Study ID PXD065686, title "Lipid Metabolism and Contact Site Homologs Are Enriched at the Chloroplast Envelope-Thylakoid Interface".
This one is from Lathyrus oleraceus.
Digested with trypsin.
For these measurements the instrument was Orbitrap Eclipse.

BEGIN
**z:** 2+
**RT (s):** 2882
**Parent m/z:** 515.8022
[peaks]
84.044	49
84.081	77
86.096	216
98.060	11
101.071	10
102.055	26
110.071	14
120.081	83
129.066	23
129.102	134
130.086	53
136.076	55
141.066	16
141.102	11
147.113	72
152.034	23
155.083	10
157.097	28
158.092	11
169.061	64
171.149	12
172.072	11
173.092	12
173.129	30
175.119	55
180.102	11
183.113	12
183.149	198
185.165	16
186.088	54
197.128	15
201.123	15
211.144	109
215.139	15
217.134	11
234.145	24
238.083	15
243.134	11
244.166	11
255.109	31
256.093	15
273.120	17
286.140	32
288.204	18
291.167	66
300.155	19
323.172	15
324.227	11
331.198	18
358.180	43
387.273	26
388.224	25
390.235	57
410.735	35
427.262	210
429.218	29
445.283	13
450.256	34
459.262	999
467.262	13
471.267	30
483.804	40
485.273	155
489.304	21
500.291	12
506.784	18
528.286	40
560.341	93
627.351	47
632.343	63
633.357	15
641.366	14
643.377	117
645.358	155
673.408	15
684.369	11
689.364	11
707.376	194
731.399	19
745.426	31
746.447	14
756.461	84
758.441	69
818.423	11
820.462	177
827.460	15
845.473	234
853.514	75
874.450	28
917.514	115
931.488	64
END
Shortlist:
* IPLM(+15.99)AVVGSK (almost certain, 99%)
Elemental formula: C46H83N11O13S
Theoretical neutral mass: 1029.5893 Da
Mass error: +0.6 ppm
Share of listed intensity explained: 65%
Cleavages seen: 9 of 9
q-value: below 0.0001
Protein: threonine--tRNA ligase (KIW84_053043, A0A9D5AG57)
Organism: Pisum sativum
Precursor neutral mass: 1029.590 Da
Stretches of unproven order: none
Explained peaks:
147.113 → y_1
234.145 → y_2
291.167 → y_3
390.235 → y_4
489.304 → y_5
560.341 → y_6
707.376 → y_7
820.462 → y_8
410.735 → y_8 2+
917.514 → y_9
459.262 → y_9 2+
211.144 → b_2
324.227 → b_3
471.267 → b_4
641.366 → b_6
129.102 → y_1-H2O
130.086 → y_1-NH3
643.377 → y_7-CH4SO
689.364 → y_7-H2O
756.461 → y_8-CH4SO
853.514 → y_9-CH4SO
427.262 → y_9-CH4SO 2+
450.256 → y_9-H2O 2+
183.149 → a_2
483.804 → prec-CH4SO 2+
157.097 → VG internal
358.180 → PLM(+15.99) internal
429.218 → PLM(+15.99)A internal
528.286 → PLM(+15.99)AV internal
627.351 → PLM(+15.99)AVV internal
84.081 → K-NH3 immonium
86.096 → L/I immonium